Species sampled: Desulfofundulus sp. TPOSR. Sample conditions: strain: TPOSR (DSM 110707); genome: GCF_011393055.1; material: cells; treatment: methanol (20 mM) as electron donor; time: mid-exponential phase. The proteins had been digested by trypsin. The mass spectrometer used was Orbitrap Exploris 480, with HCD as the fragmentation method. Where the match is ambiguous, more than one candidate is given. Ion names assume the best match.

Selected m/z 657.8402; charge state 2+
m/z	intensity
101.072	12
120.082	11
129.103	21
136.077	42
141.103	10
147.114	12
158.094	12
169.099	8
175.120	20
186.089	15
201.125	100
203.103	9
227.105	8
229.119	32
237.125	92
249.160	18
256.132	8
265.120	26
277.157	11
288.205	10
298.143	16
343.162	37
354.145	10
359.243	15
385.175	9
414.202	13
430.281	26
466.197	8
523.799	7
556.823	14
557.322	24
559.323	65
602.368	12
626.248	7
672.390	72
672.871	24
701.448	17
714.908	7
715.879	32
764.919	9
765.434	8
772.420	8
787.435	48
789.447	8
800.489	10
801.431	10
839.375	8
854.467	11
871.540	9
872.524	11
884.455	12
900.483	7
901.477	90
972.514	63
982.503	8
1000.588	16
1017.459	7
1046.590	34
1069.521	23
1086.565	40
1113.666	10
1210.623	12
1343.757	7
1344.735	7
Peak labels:
mz,ion
201.125,a2
901.477,y8
559.323,y5
972.514,y9
787.435,y7
1086.565,y10
343.162,b3
229.119,b2
430.281,y4
1069.521,y10-NH3
175.120,y1
359.243,y3
186.089,NA internal
414.202,b4
158.094,y1-NH3
884.455,y8-NH3
288.205,y2
626.248,b6-NH3
Best hit: DLNANDIEAAIR
Assignment confidence: near certain, 99%
PTMs: none | Elemental formula: C54H91N17O21 | Share of listed intensity explained: 46% | Backbone bonds with an ion: 9 of 11 | From protein: Large ribosomal subunit protein uL11 (rplK, A0A1M6LZB5) | Order not fixed by the main ion series: D1-L2, D6-I7